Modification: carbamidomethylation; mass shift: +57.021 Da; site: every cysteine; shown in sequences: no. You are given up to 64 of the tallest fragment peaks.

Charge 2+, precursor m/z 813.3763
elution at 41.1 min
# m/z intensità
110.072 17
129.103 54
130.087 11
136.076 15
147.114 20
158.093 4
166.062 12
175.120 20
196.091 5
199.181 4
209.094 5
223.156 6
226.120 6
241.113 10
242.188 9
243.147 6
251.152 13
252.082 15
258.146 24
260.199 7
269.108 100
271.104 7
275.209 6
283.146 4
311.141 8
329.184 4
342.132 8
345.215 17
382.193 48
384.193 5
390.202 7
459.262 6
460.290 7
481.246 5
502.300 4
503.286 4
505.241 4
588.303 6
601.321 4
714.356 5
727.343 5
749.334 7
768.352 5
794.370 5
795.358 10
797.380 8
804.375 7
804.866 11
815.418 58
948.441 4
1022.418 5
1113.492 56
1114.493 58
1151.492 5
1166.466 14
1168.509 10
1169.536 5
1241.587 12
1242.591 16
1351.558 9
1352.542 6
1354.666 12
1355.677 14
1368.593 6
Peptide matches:
* SGLAEGYSYTDANKK with a sodium ion in place of a proton (+21.982 Da); the site is not settled	90%
Measured neutral mass: 1624.738 Da
Peaks accounted for: 129.103: y1-H2O, 130.087: y1-NH3, 136.076: Imm-Y, 147.114: y1, 258.146: b3, 275.209: y2, 329.184: b4, 460.290: y4, 804.375: parent-H2O²⁺, 804.866: parent-NH3²⁺, 948.441: y8, 1151.492: y10-NH3, 1166.466: b11, 1351.558: b13, 1368.593: y12

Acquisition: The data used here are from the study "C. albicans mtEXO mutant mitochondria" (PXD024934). The sample was sourced from Candida albicans. Experimental condition: material: isolated mitochondria; extract: FASP trypsin digest. Peptides were generated by digestion with trypsin. Precursors were fragmented using HCD; instrument: LTQ Orbitrap Elite.